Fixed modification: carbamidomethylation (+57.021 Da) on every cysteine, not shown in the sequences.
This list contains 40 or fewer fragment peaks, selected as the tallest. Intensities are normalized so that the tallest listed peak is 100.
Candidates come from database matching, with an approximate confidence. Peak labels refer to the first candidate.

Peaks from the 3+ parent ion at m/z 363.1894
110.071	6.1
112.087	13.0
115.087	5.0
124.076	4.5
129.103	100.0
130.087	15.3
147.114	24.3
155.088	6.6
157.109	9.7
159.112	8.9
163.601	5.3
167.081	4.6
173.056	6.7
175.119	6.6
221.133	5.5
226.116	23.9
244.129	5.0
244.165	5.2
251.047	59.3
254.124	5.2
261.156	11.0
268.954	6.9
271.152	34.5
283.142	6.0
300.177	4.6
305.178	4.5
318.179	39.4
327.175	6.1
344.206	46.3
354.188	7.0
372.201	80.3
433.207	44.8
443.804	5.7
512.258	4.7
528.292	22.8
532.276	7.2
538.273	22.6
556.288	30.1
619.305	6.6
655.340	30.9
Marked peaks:
ion	m/z
y1 +K	147.114
y2 +N	261.156
y3 +G	318.179
y4 +D	433.207
y5 +V	532.276
y6 +S	619.305
b2 +RN	271.152
b3 +T	372.201
b5 +PS	556.288
y1-H2O	129.103
y1-NH3	130.087
y2-NH3	244.129
b2-NH3	254.124
b3-H2O	354.188
b5-H2O	538.273
a3	344.206
a5	528.292
internal DG	173.056
immonium R-NH3	112.087
ID: RNTPSVDGNK
Estimated probability: 99%
Formula: C43H74N16O17
Mass error: +4.2 ppm
Intensity explained: 70%
Bonds covered: 8 of 9
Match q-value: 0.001
Precursor neutral mass: 1086.546 Da
Cleavage: one end was not made by the enzyme
Order not shown by the fragments: R1-N2

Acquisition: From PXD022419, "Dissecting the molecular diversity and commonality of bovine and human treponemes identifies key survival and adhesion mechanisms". Sample details: material: cell pellet. The proteins had been digested by trypsin. These spectra were measured on Q Exactive.